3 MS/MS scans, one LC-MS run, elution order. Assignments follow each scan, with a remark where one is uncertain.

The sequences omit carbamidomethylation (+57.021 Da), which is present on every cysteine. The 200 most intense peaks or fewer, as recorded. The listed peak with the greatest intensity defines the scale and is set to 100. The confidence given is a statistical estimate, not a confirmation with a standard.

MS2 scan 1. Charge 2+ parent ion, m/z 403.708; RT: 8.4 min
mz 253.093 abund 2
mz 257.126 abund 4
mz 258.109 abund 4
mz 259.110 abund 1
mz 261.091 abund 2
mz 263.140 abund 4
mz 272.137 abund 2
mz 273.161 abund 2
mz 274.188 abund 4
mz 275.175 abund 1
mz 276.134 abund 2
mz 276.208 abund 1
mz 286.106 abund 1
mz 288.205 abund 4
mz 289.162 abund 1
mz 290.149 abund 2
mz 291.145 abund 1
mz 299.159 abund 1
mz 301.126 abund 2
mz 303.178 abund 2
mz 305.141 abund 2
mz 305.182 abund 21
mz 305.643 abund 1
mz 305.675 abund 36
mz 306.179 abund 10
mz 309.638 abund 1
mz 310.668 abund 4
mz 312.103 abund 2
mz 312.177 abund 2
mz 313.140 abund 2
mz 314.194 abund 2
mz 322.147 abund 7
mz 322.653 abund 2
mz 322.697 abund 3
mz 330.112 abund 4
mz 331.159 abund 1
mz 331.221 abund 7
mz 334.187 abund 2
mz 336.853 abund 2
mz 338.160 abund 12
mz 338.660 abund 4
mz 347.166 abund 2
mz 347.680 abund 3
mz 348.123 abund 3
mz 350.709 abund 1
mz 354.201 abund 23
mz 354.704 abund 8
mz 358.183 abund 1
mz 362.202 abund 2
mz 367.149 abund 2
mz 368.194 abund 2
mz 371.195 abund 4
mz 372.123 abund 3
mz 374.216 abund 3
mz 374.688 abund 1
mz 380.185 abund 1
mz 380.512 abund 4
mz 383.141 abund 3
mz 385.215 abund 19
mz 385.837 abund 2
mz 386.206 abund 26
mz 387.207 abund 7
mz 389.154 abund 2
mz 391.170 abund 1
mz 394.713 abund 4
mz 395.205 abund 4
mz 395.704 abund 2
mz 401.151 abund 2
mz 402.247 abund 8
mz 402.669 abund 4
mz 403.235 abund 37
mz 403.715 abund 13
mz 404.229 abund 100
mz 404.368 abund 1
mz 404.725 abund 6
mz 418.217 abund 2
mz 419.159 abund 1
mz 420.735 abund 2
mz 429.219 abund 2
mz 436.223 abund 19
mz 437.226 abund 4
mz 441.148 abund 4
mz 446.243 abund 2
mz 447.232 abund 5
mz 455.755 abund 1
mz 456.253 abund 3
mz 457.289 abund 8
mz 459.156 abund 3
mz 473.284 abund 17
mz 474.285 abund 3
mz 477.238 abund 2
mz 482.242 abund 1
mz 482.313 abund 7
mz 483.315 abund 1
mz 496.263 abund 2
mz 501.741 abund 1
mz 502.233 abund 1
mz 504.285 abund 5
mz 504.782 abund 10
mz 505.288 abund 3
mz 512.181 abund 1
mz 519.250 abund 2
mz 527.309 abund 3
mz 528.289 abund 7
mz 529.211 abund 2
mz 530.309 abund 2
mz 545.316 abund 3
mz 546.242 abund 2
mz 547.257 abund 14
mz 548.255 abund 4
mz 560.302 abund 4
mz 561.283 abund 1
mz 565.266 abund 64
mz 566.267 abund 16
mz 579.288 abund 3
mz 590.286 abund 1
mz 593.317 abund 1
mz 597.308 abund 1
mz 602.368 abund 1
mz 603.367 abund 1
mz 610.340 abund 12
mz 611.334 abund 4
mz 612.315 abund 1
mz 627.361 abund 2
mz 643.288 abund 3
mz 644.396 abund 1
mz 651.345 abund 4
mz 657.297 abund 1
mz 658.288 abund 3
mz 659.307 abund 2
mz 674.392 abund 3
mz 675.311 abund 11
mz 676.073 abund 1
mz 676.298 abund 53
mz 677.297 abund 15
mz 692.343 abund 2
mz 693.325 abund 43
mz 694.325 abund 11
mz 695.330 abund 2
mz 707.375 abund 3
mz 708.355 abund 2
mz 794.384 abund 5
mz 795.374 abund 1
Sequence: LQEMSAK [90%]
Modifications: none
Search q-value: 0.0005
Ion assignments: int QE at 258.11; int QE isotope at 259.11; int EM at 261.09; y3 at 305.18; int EMS-H2O at 330.11; y6-H2O 2+ at 338.16; y6-H2O 2+ isotope at 338.66; y6 2+ at 347.17; int EMS at 348.12; b3 at 371.20; y4-H2O at 418.22; int EMSA at 419.16; y4 at 436.22; y4 isotope at 437.23; b4 at 502.23; y5-H2O at 547.26; y5-H2O isotope at 548.26; y5 at 565.27; y5 isotope at 566.27; y6-H2O at 675.31; y6-NH3 at 676.30; y6-NH3 isotope at 677.30; y6 at 693.33; y6 isotope at 694.33; y6 2nd isotope at 695.33

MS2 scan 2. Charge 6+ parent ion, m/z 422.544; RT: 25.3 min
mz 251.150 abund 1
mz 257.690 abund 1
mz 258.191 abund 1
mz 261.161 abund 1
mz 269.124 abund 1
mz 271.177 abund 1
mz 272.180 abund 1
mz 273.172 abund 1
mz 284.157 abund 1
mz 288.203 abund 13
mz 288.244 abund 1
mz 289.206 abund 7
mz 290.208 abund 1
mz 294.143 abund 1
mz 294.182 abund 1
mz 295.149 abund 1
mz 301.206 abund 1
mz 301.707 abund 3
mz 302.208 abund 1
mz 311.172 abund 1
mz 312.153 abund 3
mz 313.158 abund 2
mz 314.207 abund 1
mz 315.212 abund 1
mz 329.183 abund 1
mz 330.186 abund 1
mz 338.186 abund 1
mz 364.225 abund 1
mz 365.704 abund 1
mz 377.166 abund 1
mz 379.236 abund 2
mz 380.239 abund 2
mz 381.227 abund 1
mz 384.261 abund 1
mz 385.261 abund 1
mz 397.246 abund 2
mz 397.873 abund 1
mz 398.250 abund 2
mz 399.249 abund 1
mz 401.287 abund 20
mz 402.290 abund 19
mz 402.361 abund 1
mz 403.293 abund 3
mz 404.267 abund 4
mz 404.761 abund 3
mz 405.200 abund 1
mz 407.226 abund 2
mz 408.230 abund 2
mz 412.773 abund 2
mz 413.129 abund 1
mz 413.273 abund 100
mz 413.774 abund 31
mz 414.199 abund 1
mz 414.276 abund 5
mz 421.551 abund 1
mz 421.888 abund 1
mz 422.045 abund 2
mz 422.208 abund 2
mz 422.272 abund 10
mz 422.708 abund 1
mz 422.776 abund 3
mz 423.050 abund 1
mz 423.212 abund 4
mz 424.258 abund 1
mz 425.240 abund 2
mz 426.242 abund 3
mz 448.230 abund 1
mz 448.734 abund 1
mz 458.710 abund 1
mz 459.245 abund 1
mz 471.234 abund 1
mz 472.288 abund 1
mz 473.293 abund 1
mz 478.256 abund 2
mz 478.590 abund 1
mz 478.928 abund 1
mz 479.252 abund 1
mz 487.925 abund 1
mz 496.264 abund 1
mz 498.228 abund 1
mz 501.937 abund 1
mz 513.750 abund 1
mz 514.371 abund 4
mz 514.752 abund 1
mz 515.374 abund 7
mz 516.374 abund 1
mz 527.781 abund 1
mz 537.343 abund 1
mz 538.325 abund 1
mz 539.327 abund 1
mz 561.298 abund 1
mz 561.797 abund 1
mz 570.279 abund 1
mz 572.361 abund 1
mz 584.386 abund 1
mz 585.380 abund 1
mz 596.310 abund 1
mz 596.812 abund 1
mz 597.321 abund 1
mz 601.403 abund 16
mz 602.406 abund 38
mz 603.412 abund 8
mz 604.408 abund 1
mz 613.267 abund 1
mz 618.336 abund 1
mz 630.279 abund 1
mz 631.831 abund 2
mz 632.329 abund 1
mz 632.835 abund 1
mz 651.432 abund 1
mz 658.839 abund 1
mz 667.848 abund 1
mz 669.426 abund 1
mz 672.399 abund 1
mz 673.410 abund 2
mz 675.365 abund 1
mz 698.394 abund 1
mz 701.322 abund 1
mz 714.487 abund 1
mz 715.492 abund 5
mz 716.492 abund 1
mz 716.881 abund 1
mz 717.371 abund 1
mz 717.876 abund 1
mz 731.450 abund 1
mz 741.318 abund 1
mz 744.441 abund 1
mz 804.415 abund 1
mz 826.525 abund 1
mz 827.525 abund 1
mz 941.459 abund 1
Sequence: AGSADERPDQAGLAHLHEHMLFK [60%]
Ion assignments: b4-H2O at 269.12; y2 at 294.18; y5 2+ at 338.19; y9 3+ at 397.87; y11 3+ at 459.25; y7 2+ at 471.23; y12 3+ at 478.26; y12 3+ isotope at 478.59; y12 3+ 2nd isotope at 478.93; y13 3+ at 501.94; y8 2+ at 527.78; y9 2+ at 596.31; y9 2+ isotope at 596.81; y10 2+ at 631.83; y10 2+ isotope at 632.33; y10 2+ 2nd isotope at 632.84; y5 at 675.37; y12 2+ at 716.88; y6 at 804.42; y7 at 941.46

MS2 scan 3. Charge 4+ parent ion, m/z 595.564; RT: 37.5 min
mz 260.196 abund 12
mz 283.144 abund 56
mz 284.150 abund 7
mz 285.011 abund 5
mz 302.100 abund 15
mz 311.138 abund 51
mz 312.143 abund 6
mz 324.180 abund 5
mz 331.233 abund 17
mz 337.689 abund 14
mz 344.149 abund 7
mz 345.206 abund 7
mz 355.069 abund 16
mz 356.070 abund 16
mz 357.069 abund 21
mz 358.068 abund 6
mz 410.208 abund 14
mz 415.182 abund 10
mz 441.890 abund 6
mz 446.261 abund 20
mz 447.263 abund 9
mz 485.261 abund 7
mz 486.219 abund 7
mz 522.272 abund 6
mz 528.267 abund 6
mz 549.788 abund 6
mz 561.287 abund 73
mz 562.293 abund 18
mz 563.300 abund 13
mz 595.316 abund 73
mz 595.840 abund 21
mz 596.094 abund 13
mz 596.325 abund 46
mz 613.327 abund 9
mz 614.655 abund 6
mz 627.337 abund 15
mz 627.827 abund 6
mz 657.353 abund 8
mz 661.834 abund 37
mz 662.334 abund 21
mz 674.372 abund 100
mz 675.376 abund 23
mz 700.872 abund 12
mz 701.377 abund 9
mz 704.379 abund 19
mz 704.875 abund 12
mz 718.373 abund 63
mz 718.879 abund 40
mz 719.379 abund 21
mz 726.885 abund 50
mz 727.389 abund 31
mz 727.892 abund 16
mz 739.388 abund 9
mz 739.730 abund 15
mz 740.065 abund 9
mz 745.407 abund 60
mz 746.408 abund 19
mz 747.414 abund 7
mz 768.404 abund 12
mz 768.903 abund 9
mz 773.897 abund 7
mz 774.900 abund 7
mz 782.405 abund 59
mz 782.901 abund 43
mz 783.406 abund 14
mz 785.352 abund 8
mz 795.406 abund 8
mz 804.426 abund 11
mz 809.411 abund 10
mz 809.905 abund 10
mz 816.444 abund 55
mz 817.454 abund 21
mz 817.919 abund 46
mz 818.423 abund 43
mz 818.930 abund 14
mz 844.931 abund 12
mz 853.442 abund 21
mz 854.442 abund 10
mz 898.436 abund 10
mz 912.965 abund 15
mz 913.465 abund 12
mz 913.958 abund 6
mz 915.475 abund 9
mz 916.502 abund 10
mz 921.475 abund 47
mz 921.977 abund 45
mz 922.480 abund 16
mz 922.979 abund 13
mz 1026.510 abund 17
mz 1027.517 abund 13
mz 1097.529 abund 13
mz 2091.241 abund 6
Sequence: YFVKPWDRTELQAALDDALK [99%]
Modifications: none
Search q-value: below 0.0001
Ion assignments: y2 at 260.20; a2 at 283.14; a2 isotope at 284.15; int DDA at 302.10; b2 at 311.14; b2 isotope at 312.14; y3 at 331.23; y6 2+ at 337.69; b3 at 410.21; int ALDD at 415.18; y4 at 446.26; y4 isotope at 447.26; y5 at 561.29; y5 isotope at 562.29; y5 2nd isotope at 563.30; y16 3+ at 614.66; y17 3+ at 657.35; b10 2+ at 661.83; b10 2+ isotope at 662.33; y6 at 674.37; y6 isotope at 675.38; b11 2+ at 718.37; b11 2+ isotope at 718.88; b11 2+ 2nd isotope at 719.38; y19 3+ at 739.39; y7 at 745.41; y7 isotope at 746.41; y7 2nd isotope at 747.41; b12-NH3 2+ at 773.90; b12 2+ at 782.41; b12 2+ isotope at 782.90; b12 2+ 2nd isotope at 783.41; int PWDRTE at 785.35; b13-NH3 2+ at 809.41; b13-NH3 2+ isotope at 809.91; y8 at 816.44; y8 isotope at 817.45; b13 2+ at 817.92; b13 2+ isotope at 818.42; b13 2+ 2nd isotope at 818.93; b14-NH3 2+ at 844.93; b14 2+ at 853.44; y16-NH3 2+ at 912.97; y16-NH3 2+ isotope at 913.47; y16 2+ at 921.48; y16 2+ isotope at 921.98; y16 2+ 2nd isotope at 922.48; y16 2+ 3rd isotope at 922.98

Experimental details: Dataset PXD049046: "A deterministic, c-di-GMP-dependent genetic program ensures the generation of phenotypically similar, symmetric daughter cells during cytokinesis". Sampled organism(s): Myxococcus xanthus. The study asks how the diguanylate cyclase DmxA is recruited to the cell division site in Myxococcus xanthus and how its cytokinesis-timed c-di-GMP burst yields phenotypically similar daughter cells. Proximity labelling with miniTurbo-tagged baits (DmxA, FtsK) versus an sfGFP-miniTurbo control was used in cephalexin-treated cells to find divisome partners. Cells with biotin 100 µM and cephalexin 35 µg/ml for 4 h; RIPA lysis, streptavidin bead enrichment, on-bead trypsin digest, C18 desalting; nanoLC C18 40 min gradient, Orbitrap Exploris 480, data-dependent acquisition. The digest was prepared with trypsin. The spectra come from Orbitrap Exploris 480, and fragmentation was by HCD.